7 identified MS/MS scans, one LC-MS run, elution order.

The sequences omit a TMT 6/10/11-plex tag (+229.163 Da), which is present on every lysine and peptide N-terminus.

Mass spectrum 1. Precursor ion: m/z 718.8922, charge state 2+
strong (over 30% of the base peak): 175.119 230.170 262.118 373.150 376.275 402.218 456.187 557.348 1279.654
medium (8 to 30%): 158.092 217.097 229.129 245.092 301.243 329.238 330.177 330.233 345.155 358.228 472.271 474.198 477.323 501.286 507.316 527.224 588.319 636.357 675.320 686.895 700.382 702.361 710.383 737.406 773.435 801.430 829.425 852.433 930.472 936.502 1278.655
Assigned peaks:
* 376.275 = y1
* 507.316 = y2
* 636.357 = y3
* 936.502 = y6
* 402.218 = b2
* 501.286 = b3
* 588.319 = b4
* 702.361 = b5
* 801.430 = b6
* 930.472 = b7
* 773.435 = a6
* 710.383 = parent-NH3++
* 474.198 = internal-NVEM
* 230.170 = intact tag
Likeliest peptide: GDVSNVEMK
How sure: 99%
Modified residues: only the fixed ones
Bond coverage: 7 of 8

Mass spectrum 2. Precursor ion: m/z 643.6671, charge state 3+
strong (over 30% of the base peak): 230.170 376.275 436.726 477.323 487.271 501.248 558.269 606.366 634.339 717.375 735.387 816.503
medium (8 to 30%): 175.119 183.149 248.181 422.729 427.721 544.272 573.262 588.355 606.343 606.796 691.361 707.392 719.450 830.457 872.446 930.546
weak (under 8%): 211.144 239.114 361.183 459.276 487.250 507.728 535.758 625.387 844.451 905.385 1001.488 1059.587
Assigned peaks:
* 175.119 = y1
* 361.183 = y3
* 573.262 = y5
* 717.375 = b5
* 830.457 = b6
* 230.170 = intact tag
Likeliest peptide: ANSSQIILANDPDADR
How sure: 90%
Modified residues: only the fixed ones
Bond coverage: 5 of 15

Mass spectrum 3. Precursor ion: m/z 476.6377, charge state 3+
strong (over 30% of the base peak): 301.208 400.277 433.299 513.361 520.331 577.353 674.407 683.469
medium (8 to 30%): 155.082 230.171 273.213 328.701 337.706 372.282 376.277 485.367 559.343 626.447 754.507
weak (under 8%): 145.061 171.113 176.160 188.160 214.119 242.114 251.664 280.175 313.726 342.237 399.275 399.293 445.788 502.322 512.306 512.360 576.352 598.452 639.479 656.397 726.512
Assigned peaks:
* 376.277 = y1
* 433.299 = y2
* 520.331 = y3
* 577.353 = y4
* 674.407 = y5
* 337.706 = y5++
* 301.208 = b1
* 400.277 = b2
* 513.361 = b3
* 626.447 = b4
* 683.469 = b5
* 754.507 = b6
* 502.322 = y3-H2O
* 251.664 = y3-H2O++
* 559.343 = y4-H2O
* 280.175 = y4-H2O++
* 656.397 = y5-H2O
* 328.701 = y5-H2O++
* 273.213 = a1
* 372.282 = a2
* 485.367 = a3
* 598.452 = a4
* 726.512 = a6
* 145.061 = internal-GS
* 155.082 = internal-PG
* 171.113 = internal-IG
* 242.114 = internal-PGS
* 230.171 = intact tag
Likeliest peptide: AVIIGAPGSGK
How sure: 99%
Modified residues: only the fixed ones
Bond coverage: 10 of 10

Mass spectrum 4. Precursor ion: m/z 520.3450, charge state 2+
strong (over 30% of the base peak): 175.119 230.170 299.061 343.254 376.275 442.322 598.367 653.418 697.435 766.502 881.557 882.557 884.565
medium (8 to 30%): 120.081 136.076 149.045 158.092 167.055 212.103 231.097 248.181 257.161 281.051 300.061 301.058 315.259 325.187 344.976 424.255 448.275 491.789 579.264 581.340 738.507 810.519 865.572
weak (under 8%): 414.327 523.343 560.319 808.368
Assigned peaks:
* 175.119 = y1
* 598.367 = y5
* 697.435 = y6
* 343.254 = b1
* 442.322 = b2
* 653.418 = b4
* 766.502 = b5
* 865.572 = b6
* 158.092 = y1-NH3
* 257.161 = y2-NH3
* 581.340 = y5-NH3
* 315.259 = a1
* 414.327 = a2
* 738.507 = a5
* 212.103 = internal-PN
* 325.187 = internal-PNL
* 424.255 = internal-VPNL
* 230.170 = intact tag
Likeliest peptide: IVPNLVR
How sure: 95%
Modified residues: only the fixed ones
Bond coverage: 5 of 6

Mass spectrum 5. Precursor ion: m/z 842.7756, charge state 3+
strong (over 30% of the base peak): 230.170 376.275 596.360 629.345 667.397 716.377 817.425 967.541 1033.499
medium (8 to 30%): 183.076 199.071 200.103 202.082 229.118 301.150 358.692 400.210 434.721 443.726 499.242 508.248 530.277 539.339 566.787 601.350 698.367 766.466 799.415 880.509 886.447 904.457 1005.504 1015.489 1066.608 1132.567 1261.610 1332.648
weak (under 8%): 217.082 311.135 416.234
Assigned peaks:
* 376.275 = y1
* 539.339 = y2
* 596.360 = y3
* 667.397 = y4
* 766.466 = y5
* 880.509 = y6
* 967.541 = y7
* 1066.608 = y8
* 416.234 = b2
* 530.277 = b3
* 629.345 = b4
* 716.377 = b5
* 817.425 = b6
* 904.457 = b7
* 1033.499 = b8
* 1132.567 = b9
* 1261.610 = b10
* 1332.648 = b11
* 698.367 = b5-H2O
* 799.415 = b6-H2O
* 886.447 = b7-H2O
* 1015.489 = b8-H2O
* 601.350 = a4
* 1005.504 = a8
* 199.071 = internal-SE-H2O
* 200.103 = internal-AQ
* 202.082 = internal-SN
* 217.082 = internal-SE
* 229.118 = internal-EV
* 301.150 = internal-NVS
* 230.170 = intact tag
Likeliest peptide: GENVSTSEVEAQVSNVAGYK
How sure: 99%
Modified residues: only the fixed ones
Bond coverage: 18 of 19

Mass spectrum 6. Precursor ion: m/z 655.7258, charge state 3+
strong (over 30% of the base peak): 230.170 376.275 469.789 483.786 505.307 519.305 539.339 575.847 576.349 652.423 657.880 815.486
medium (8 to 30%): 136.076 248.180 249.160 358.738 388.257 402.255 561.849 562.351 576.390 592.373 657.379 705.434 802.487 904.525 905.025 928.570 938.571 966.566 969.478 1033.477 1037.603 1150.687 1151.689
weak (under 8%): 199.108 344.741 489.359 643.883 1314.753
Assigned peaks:
* 376.275 = y1
* 539.339 = y2
* 652.423 = y3
* 815.486 = y4
* 928.570 = y5
* 358.738 = b2++
* 402.255 = b3++
* 966.566 = b4
* 483.786 = b4++
* 1037.603 = b5
* 519.305 = b5++
* 1150.687 = b6
* 575.847 = b6++
* 657.379 = b7++
* 938.571 = a4
* 136.076 = Imm-Y
* 230.170 = intact tag
* 576.349 = b6++ iso1
* 657.880 = b7++ iso1
* 1151.689 = b6 iso1
Likeliest peptide: KESYAIYIYK
How sure: 99%
Modified residues: only the fixed ones
Bond coverage: 8 of 9

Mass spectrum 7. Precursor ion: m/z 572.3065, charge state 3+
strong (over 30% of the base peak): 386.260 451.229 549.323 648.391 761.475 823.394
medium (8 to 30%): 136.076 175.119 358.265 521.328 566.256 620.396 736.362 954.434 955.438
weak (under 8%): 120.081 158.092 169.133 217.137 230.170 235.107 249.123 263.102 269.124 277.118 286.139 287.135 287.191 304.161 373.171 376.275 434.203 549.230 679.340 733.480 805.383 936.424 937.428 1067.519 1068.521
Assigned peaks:
* 175.119 = y1
* 304.161 = y2
* 451.229 = y3
* 566.256 = y4
* 679.340 = y5
* 736.362 = y6
* 823.394 = y7
* 954.434 = y8
* 1067.519 = y9
* 287.191 = b1
* 386.260 = b2
* 549.323 = b3
* 648.391 = b4
* 761.475 = b5
* 158.092 = y1-NH3
* 287.135 = y2-NH3
* 434.203 = y3-NH3
* 549.230 = y4-NH3
* 805.383 = y7-H2O
* 936.424 = y8-H2O
* 358.265 = a2
* 521.328 = a3
* 620.396 = a4
* 733.480 = a5
* 235.107 = internal-DF-CO
* 249.123 = internal-FE-CO
* 263.102 = internal-DF
* 277.118 = internal-FE
* 286.139 = internal-GLD
* 373.171 = internal-SGLD
* 120.081 = Imm-F
* 136.076 = Imm-Y
* 230.170 = intact tag
* 937.428 = y8-H2O iso1
* 955.438 = y8 iso1
* 1068.521 = y9 iso1
Likeliest peptide: GVYVLMSGLDFER
How sure: 99%
Modified residues: only the fixed ones
Bond coverage: 12 of 12

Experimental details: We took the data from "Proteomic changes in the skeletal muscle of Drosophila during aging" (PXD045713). Organism of origin: Drosophila melanogaster. The sample: run type: fraction series; strain: w1118; material: thorax (skeletal muscle), male; mixed conditions: age 1 week and 8 weeks; fraction: 8. Cleaved with trypsin. The fragmentation method was HCD, and the measurements were made on Orbitrap Fusion.